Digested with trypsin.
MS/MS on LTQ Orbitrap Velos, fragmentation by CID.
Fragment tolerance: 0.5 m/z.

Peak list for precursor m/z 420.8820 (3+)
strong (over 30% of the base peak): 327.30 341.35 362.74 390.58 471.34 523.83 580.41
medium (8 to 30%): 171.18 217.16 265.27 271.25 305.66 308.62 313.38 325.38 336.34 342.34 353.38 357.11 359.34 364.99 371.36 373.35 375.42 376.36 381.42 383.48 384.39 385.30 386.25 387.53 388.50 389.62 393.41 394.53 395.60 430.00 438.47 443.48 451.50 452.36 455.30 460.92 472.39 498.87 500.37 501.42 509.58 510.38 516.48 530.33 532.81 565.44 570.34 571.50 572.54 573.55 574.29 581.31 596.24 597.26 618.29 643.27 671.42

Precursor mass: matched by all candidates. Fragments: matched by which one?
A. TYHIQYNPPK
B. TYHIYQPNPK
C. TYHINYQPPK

Candidate A: TYHIQYNPPK. In terms of matched b and y ions, the counts are 12 for A, 8 for B and 9 for C.

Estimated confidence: 0.99
Fragment annotation: 341.35 = y3; 455.30 = y4; 618.29 = y5; 498.87 = y8²⁺; 580.41 = y9²⁺; 265.27 = b2; 643.27 = b5; 460.92 = b7²⁺